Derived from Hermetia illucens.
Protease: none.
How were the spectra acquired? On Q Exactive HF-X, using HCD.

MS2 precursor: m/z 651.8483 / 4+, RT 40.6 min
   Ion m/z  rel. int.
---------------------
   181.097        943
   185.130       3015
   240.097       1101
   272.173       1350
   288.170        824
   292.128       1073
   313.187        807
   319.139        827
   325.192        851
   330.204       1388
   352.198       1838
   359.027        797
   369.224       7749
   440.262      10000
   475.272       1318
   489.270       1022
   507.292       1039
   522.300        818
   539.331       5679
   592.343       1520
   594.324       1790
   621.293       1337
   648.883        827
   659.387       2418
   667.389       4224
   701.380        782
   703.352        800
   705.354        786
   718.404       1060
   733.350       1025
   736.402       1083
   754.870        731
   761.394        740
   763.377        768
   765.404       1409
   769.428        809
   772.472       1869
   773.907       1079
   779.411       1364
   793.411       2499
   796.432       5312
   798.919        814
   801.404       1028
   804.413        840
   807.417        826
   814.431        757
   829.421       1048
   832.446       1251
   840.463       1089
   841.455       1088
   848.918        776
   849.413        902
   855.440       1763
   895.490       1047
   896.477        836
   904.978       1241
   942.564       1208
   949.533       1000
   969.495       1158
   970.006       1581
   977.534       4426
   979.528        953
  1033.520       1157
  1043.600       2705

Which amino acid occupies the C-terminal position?
R = arginine.

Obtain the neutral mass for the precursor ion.
2603.364 Da, i.e. (m/z − 1.00728) × 4.

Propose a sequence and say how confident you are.
- AIEWIRAHPSKEQYVEQVAPPR - firm, 99%

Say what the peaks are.
- 185.130: b2
- 272.173: y2
- 292.128: internal-QY
- 313.187: internal-PSK
- 352.198: y3-17
- 369.224: y3
- 440.262: y4
- 489.270: b8^2+
- 522.300: y5-17
- 539.331: y5
- 667.389: y6
- 701.380: b12-17^2+
- 733.350: internal-PSKEQY
- 765.404: b13-17^2+
- 769.428: b6
- 773.907: b13^2+
- 779.411: y7-17
- 796.432: y7
- 807.417: y20^3+
- 814.431: y14^2+
- 840.463: b7
- 855.440: b14^2+
- 895.490: y8
- 896.477: b15-17^2+
- 904.978: b15^2+
- 949.533: a8
- 969.495: b16^2+
- 977.534: b8
- 1033.520: b17^2+

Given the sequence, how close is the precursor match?
The theoretical m/z is 651.8475, which gives an error of +1.2 ppm.